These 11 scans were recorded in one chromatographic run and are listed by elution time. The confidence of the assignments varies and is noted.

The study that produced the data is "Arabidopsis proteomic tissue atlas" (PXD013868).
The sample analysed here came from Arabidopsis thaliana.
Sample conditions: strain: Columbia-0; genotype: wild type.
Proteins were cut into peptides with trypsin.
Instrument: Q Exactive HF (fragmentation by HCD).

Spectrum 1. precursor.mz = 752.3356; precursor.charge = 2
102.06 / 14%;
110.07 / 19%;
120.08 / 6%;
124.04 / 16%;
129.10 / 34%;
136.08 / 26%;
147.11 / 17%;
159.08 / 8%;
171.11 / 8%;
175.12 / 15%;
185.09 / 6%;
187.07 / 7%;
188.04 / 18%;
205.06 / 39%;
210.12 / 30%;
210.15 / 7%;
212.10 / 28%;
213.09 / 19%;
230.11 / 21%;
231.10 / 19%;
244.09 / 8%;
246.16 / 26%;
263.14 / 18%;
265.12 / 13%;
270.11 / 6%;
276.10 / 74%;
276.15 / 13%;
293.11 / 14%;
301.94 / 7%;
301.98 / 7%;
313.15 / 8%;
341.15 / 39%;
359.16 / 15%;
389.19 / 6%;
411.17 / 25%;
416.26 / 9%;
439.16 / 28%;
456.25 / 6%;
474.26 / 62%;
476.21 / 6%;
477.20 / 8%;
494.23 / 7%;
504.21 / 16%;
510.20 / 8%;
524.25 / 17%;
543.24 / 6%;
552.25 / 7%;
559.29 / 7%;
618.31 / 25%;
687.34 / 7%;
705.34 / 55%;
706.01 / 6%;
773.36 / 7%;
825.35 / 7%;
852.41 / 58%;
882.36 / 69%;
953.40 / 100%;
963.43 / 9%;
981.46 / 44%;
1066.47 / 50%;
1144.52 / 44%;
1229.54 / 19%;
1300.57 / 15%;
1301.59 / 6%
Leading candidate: AGTEYEFSGSPTEK selected as M+1 99%
Formula: C65H95N15O26; Matched intensity: 40%; Measured neutral mass: 1502.657 Da (M+1 peak)
Annotation: immonium E 102.06 | immonium F 120.08 | y1-H2O+ 129.10 | immonium Y 136.08 | y1+ 147.11 | b3-H2O+ 212.10 | b3+ 230.11 | y2+ 276.15 | b4-H2O+ 341.15 | b4+ 359.16 | y4-H2O+ 456.25 | y4+ 474.26 | b5-H2O+ 504.21 | y6+ 618.31 | y7-H2O+ 687.34 | y7+ 705.34 | y8+ 852.41 | y9+ 981.46 | y10+ 1144.52

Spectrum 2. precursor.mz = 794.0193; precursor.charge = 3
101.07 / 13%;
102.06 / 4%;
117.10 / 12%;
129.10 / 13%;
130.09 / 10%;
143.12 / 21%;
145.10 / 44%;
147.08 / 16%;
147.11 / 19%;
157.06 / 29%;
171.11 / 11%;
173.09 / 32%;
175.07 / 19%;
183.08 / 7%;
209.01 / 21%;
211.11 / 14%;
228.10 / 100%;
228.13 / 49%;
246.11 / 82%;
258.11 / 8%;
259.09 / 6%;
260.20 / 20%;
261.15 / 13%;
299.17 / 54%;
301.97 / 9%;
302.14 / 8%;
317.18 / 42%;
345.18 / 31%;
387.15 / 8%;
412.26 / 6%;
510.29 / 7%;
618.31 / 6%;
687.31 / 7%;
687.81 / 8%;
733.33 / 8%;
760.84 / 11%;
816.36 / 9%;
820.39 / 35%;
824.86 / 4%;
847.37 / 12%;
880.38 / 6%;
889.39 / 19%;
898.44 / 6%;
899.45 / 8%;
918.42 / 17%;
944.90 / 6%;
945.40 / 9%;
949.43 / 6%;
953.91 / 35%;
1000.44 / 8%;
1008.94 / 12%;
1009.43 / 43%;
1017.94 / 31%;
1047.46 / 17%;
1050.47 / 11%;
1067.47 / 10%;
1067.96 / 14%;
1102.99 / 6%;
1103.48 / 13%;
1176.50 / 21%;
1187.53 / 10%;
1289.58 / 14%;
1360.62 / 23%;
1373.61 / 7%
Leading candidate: SSAVQEEQFGEHTEPC[+57.0215]SSEIK selected as M+1 99%
Formula: C98H151N27O40S; Matched intensity: 71%; Measured neutral mass: 2379.036 Da (M+1 peak)
Annotation: immonium Q 101.07 | immonium E 102.06 | y1-H2O+ 129.10 | y1-NH3+ 130.09 | int. AV-CO 143.12 | a2+ 147.08 | y1+ 147.11 | b2-H2O+ 157.06 | int. AV 171.11 | b2+ 175.07 | b3-H2O+ 228.10 | int. VQ 228.13 | b3+ 246.11 | int. QE 258.11 | int. EE 259.09 | y2+ 260.20 | int. AVQ 299.17 | a4+ 317.18 | b4+ 345.18 | int. QEE 387.15 | y12++ 687.31 | y12++ isotope 687.81 | y13++ 760.84 | y14-NH3++ 816.36 | y7+ 820.39 | y14++ 824.86 | y15-H2O++ 880.38 | y15++ 889.39 | y16-H2O++ 944.90 | y16-NH3++ 945.40 | y8+ 949.43 | y16++ 953.91 | y17-H2O++ 1008.94 | y17-NH3++ 1009.43 | y17++ 1017.94 | y9+ 1050.47 | y18++ 1067.47 | y19++ 1102.99 | y10+ 1187.53 | y12+ 1373.61

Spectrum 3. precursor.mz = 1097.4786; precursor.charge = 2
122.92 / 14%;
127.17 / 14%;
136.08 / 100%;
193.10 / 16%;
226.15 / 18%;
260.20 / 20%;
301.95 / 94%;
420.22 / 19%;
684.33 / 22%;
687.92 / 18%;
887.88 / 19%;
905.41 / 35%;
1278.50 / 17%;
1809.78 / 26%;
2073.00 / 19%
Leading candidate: GYYPDSPDKENQDTYC[+57.0215]IK selected as M+1 60%
Measured neutral mass: 2192.943 Da (M+1 peak)
Annotation: immonium Y 136.08 | a2+ 193.10 | y2+ 260.20 | y3+ 420.22 | y5+ 684.33 | y15++ 905.41 | y15+ 1809.78

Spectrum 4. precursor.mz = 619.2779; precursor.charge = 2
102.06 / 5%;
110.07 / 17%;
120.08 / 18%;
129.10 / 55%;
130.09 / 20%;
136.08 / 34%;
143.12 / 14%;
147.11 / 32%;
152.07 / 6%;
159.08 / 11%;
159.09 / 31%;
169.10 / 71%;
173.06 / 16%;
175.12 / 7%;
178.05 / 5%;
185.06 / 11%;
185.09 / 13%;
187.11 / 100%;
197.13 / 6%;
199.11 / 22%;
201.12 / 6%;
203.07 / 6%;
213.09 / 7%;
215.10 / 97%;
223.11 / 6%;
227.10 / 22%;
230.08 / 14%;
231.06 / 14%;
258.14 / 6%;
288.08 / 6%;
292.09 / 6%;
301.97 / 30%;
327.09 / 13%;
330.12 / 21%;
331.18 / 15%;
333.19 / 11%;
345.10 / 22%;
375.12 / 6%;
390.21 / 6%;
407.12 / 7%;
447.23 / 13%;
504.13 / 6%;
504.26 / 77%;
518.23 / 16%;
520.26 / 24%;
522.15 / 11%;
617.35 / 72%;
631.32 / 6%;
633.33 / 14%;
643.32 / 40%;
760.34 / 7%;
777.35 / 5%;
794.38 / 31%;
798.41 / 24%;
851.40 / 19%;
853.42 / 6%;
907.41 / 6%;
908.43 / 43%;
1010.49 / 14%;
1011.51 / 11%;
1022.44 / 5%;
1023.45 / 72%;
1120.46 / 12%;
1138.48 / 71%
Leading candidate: VDDW[+31.9898]VSNWGK 85%
Formula: C55H76N14O19; Matched intensity: 45%; Measured neutral mass: 1236.541 Da
Annotation: y1-H2O+ 129.10 | y1-NH3+ 130.09 | y1+ 147.11 | immonium W 159.09 | a2+ 187.11 | int. DD-CO 203.07 | b2+ 215.10 | int. DD 231.06 | y3+ 390.21 | y4+ 504.26 | y7+ 908.43 | y8+ 1023.45 | y9-H2O+ 1120.46 | y9+ 1138.48

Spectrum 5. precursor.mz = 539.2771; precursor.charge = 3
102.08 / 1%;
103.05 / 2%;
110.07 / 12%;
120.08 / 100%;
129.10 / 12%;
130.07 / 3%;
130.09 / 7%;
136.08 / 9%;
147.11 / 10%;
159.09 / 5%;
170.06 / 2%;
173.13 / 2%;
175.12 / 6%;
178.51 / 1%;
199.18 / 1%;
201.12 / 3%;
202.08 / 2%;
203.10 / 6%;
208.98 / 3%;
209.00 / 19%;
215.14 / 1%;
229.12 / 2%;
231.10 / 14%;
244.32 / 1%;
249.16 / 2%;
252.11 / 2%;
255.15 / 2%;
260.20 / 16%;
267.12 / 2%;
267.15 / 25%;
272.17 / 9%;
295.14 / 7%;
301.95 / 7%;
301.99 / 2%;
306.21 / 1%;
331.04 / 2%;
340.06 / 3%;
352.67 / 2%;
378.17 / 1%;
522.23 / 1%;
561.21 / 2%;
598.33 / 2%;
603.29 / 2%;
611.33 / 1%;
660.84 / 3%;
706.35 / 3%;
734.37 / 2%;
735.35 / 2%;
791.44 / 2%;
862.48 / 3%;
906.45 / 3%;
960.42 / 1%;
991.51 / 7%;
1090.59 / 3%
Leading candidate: FFTEVEAYRPDLK selected as M+1 99%
Formula: C76H111N17O22; Matched intensity: 67%; Measured neutral mass: 1614.809 Da (M+1 peak)
Annotation: immonium F 120.08 | y1-H2O+ 129.10 | y1-NH3+ 130.09 | immonium Y 136.08 | y1+ 147.11 | int. EV-CO 201.12 | int. TE-CO 203.10 | int. EV 229.12 | int. TE 231.10 | y2+ 260.20 | a2+ 267.15 | b2+ 295.14 | y11++ 660.84 | y12++ 734.37 | y6+ 791.44 | y7+ 862.48 | y8+ 991.51 | y9+ 1090.59

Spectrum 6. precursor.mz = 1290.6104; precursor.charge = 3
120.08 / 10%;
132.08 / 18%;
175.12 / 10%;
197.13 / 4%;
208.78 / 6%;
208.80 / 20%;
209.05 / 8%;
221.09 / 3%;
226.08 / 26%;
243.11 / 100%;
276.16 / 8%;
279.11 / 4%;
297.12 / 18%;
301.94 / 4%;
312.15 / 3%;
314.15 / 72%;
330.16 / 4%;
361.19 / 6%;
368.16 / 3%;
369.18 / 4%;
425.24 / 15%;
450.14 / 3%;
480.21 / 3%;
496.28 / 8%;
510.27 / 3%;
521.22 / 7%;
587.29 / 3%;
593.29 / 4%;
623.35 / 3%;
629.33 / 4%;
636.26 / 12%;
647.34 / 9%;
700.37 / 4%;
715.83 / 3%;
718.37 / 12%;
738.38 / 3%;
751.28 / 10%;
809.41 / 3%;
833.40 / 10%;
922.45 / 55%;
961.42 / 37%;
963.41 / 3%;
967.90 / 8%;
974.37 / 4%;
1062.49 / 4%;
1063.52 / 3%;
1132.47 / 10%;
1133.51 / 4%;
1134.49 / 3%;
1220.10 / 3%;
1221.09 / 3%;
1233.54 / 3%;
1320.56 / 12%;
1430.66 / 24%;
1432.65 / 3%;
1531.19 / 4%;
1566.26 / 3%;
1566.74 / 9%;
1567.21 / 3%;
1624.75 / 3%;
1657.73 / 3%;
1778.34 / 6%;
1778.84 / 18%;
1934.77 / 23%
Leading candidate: NQAPVLDAPFANHLGN[+0.9840]GYSASSNLPEAAADEEKVDEK 60%; else NQAPVLDAPFAN[+0.9840]HLGNGYSASSNLPEAAADEEKVDEK 15%; else NQAPVLDAPFANHLGNGYSASSN[+0.9840]LPEAAADEEKVDEK 10%
Too few site-determining ions to place the modification firmly.
Measured neutral mass: 3868.809 Da
Annotation for the first candidate: immonium F 120.08 | int. PV 197.13 | int. GY 221.09 | b2-NH3+ 226.08 | b2+ 243.11 | y2+ 276.16 | b3-NH3+ 297.12 | b3+ 314.15 | int. PEAA 369.18 | int. PVLD 425.24 | int. PVLDA 496.28 | b5+ 510.27 | b6+ 623.35 | y13++ 715.83 | b7+ 738.38 | b8+ 809.41 | y9+ 1062.49 | b21++ 1063.52 | y13+ 1430.66 | y29++ 1531.19 | y30++ 1566.74 | y34++ 1778.84

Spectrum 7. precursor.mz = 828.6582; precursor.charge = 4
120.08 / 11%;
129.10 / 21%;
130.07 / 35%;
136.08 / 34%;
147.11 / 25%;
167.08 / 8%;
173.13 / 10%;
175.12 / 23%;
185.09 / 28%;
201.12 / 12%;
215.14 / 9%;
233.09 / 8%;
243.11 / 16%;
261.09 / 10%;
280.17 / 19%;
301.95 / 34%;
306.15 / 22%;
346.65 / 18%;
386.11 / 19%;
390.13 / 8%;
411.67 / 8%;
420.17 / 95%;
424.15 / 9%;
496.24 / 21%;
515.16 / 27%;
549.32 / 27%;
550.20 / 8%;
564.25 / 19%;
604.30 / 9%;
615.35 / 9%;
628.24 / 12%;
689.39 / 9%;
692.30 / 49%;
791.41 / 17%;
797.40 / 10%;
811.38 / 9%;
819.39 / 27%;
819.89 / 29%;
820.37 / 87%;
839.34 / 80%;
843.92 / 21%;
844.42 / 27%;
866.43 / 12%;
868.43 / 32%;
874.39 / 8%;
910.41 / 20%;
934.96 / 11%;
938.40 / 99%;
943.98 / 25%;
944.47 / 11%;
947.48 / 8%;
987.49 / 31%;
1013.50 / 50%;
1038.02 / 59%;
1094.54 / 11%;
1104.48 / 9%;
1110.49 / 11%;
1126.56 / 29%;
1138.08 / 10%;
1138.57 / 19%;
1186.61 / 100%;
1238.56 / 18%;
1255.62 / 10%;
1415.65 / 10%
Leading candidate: RYEDQM[+15.9949]VPSITSSLIRPEEDEESSLNLR selected as M+2 90%
Formula: C138H225N39O53S; Matched intensity: 53%; Measured neutral mass: 3310.604 Da (M+2 peak)
Annotation: immonium Y 136.08 | int. PS-H2O 167.08 | int. SI-CO 173.13 | y1+ 175.12 | int. PS 185.09 | int. SI 201.12 | int. IT 215.14 | b5++ 346.65 | b6++ 420.17 | b4+ 564.25 | y6+ 689.39 | b5+ 692.30 | y21+++ 791.41 | b6+ 839.34 | y14++ 843.92 | y14++ isotope 844.42 | a7+ 910.41 | b7+ 938.40 | y16++ 943.98 | y8+ 947.48 | y17++ 987.49 | y18++ 1038.02 | b9-H2O+ 1104.48 | y20++ 1138.08 | y20++ isotope 1138.57 | y21++ 1186.61

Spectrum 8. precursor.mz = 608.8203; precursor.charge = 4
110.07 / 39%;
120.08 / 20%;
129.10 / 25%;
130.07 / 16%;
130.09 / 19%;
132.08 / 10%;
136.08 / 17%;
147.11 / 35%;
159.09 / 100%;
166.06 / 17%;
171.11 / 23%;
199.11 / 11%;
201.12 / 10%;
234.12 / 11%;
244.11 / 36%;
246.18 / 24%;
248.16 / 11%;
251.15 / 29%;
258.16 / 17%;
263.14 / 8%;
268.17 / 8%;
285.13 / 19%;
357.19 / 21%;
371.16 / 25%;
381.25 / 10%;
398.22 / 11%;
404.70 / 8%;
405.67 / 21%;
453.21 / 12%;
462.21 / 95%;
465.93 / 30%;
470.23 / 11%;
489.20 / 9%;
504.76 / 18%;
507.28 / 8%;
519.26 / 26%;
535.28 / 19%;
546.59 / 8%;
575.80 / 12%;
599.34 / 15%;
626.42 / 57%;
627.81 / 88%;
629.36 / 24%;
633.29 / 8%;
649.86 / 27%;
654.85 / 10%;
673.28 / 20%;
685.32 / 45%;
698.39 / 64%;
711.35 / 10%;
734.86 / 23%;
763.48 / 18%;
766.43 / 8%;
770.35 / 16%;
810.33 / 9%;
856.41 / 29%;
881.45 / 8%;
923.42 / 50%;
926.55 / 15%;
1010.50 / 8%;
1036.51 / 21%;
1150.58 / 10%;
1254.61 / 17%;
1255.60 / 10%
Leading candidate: IHFHWSDIPTGDVYHPVAIVK selected as M+1 99%
Formula: C116H167N29O29; Matched intensity: 61%; Measured neutral mass: 2431.252 Da (M+1 peak)
Annotation: immonium H 110.07 | immonium F 120.08 | y1-H2O+ 129.10 | y1-NH3+ 130.09 | immonium Y 136.08 | y1+ 147.11 | immonium W 159.09 | int. VA 171.11 | int. PT 199.11 | y2+ 246.18 | b2+ 251.15 | int. VY 263.14 | int. PVA 268.17 | int. HF 285.13 | int. PTGD 371.16 | int. PVAI 381.25 | b3+ 398.22 | b6++ 404.70 | b7-H2O++ 453.21 | b7++ 462.21 | y13+++ 465.93 | int. PTGDV 470.23 | a4+ 507.28 | b4+ 535.28 | y11++ 599.34 | y6+ 626.42 | int. PTGDVY 633.29 | y12++ 649.86 | y13++ 698.39 | y7+ 763.48 | b7+ 923.42 | y8+ 926.55 | b8+ 1036.51 | y20-H2O++ 1150.58

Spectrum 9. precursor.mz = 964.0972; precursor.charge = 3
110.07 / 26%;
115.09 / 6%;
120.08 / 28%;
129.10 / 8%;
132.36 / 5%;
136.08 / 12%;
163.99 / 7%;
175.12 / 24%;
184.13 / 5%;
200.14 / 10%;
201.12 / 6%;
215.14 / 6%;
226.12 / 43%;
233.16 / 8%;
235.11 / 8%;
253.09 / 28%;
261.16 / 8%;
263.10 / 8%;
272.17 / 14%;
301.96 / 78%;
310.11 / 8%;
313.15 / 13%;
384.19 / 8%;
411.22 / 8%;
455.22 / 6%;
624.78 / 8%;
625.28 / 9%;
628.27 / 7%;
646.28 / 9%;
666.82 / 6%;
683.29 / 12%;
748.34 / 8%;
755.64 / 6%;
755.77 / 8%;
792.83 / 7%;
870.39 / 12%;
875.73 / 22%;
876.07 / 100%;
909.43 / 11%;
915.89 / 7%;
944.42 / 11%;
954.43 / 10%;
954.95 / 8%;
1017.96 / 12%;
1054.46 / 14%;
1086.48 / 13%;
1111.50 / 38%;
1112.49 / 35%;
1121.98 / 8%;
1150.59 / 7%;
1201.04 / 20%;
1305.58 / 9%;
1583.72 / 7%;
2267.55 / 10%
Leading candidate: FDPQSAAHFFGVYDGHGGSQVANYC[+57.0215]R selected as M+3 80%; else FDPQSAAHFFGVYDGHGGSQ[+0.9840]VANYC[+57.0215]R selected as M+2 10%
Either deamidation, or the instrument picked a heavier isotope.
Measured neutral mass: 2889.270 Da (M+3 peak)
Annotation for the first candidate: immonium H 110.07 | immonium F 120.08 | immonium Y 136.08 | y1+ 175.12 | a2+ 235.11 | b2+ 263.10 | int. DGH 310.11 | int. PQS 313.15 | int. PQSA 384.19 | y11++ 624.78 | y11++ isotope 625.28 | b6-H2O+ 628.27 | b6+ 646.28 | y5+ 683.29 | y16++ 870.39 | y24+++ 875.73 | y24+++ isotope 876.07 | y9+ 1054.46 | y10+ 1111.50 | y20-H2O++ 1112.49 | y12+ 1305.58

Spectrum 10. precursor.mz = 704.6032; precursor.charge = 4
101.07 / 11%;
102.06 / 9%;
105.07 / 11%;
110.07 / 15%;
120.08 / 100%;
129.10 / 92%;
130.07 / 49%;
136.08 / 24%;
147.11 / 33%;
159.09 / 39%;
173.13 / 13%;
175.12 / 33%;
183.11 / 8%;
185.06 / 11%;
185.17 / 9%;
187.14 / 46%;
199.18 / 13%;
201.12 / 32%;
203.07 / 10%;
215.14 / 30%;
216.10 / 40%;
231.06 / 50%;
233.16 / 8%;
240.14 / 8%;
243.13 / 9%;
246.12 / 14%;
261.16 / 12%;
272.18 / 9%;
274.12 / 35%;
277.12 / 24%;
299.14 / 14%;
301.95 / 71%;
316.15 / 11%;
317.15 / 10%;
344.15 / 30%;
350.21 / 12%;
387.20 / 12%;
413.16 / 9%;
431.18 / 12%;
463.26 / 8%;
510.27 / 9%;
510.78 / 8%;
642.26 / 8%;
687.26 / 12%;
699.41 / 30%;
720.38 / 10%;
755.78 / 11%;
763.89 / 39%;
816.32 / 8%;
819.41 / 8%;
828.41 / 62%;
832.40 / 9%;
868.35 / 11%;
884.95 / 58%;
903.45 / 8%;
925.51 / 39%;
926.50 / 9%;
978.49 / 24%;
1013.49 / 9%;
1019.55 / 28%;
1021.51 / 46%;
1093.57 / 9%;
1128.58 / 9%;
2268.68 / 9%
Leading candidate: DDLSQTISWLESQEEKPEPGEIKR selected as M+1 99%
Formula: C121H192N32O45; Matched intensity: 40%; Measured neutral mass: 2814.384 Da (M+1 peak)
Annotation: immonium Q 101.07 | immonium E 102.06 | immonium W 159.09 | y1+ 175.12 | a2+ 203.07 | b2+ 231.06 | int. SQT-H2O 299.14 | a3+ 316.15 | int. SQT 317.15 | b3+ 344.15 | y6++ 350.21 | int. ISW 387.20 | b4-H2O+ 413.16 | b4+ 431.18 | y8++ 463.26 | b6-H2O+ 642.26 | y6+ 699.41 | y12++ 720.38 | y13++ 763.89 | y14-H2O++ 819.41 | y14++ 828.41 | y15++ 884.95 | y8+ 925.51 | y17++ 1021.51 | y19++ 1128.58

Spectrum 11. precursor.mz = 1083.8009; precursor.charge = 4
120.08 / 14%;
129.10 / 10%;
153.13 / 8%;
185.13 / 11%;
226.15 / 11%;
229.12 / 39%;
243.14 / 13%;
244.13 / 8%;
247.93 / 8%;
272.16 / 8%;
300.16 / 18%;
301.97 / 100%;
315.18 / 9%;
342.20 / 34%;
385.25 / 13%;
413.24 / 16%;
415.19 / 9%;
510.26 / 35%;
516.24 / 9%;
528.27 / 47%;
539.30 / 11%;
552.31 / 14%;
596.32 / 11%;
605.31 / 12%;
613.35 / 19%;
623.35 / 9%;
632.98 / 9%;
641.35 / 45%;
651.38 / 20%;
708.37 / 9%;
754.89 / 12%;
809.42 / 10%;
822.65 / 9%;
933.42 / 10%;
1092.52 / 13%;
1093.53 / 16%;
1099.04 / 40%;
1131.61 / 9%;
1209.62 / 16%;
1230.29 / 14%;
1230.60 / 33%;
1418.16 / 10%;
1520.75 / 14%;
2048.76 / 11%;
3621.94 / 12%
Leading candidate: LDLEGLPVQNLVPKPLQAC[+57.0215]ASAEEFM[+15.9949]EKLPQFDEELSK selected as M+3 55%
Measured neutral mass: 4331.174 Da (M+3 peak)
Annotation: immonium F 120.08 | y1-H2O+ 129.10 | b2+ 229.12 | int. LEG 300.16 | b3+ 342.20 | int. LEGL 413.24 | int. DLEG 415.19 | b5-H2O+ 510.26 | b5+ 528.27 | int. PVQNL 552.31 | y5+ 605.31 | a6+ 613.35 | b6-H2O+ 623.35 | b6+ 641.35 | y9+ 1092.52 | y9+ isotope 1093.53 | y32+++ 1230.29